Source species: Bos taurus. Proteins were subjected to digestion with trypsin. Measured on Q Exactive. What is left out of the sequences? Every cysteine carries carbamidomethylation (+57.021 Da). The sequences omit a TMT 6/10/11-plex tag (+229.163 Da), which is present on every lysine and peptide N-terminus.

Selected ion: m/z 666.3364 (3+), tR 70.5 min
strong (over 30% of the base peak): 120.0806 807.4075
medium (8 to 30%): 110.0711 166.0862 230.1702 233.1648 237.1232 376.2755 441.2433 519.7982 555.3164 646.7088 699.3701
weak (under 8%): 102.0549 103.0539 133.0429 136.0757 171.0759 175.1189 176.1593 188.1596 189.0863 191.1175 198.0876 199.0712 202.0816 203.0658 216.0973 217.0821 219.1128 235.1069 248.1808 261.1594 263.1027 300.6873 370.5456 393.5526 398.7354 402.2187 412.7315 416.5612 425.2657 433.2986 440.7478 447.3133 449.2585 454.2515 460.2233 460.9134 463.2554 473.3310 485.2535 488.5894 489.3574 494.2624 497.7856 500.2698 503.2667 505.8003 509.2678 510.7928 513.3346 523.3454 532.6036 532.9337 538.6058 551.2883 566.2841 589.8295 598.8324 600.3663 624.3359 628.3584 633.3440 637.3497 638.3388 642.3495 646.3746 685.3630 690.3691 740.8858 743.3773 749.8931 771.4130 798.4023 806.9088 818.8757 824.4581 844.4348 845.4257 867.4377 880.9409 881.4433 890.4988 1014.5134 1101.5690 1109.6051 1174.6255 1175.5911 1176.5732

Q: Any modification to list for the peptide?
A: No modification to report.

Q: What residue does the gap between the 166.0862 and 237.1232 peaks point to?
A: With a residue mass of 71.0371, alanine (A) matches the gap of 71.0370.

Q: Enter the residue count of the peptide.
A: 16 residues.

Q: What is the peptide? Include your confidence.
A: {"RVDSHTLASSNTDFAF": 0.99}

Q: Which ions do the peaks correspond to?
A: 120.0806: immonium F; 807.4075: b13++; 166.0862: y1; 230.1702: intact tag; 555.3164: b8++; 519.7982: b7++; 110.0711: immonium H; 237.1232: y2; 699.3701: b11++; 463.2554: b6++; 633.3440: b10-H2O++; 600.3663: b3; 598.8324: b9++; 589.8295: b9-H2O++; 454.2515: b6-H2O++; 798.4023: b13-H2O++; 642.3495: b10++; 235.1069: int. DF-CO; 510.7928: b7-H2O++; 412.7315: b5++; 219.1128: y2-H2O; 881.4433: b14++ isotope; 300.6873: b3++; 690.3691: b11-H2O++; 263.1027: int. DF; 198.0876: int. NT-H2O; 740.8858: b12-H2O++; 216.0973: int. NT; 217.0821: int. TD; 880.9409: b14++; 824.4581: b5; 202.0816: int. SN; 749.8931: b12++; 199.0712: int. TD-H2O; 189.0863: int. TD-CO; 203.0658: int. DS

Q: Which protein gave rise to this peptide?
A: Serpin A3-5 (SERPINA3-5, A2I7N1), residues 37 to 52; number of other genes with the same peptide: 1.

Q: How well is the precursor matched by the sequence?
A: Compared with the calculated m/z (666.3357), the error amounts to +1.0 ppm.

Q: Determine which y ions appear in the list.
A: y1 and y2.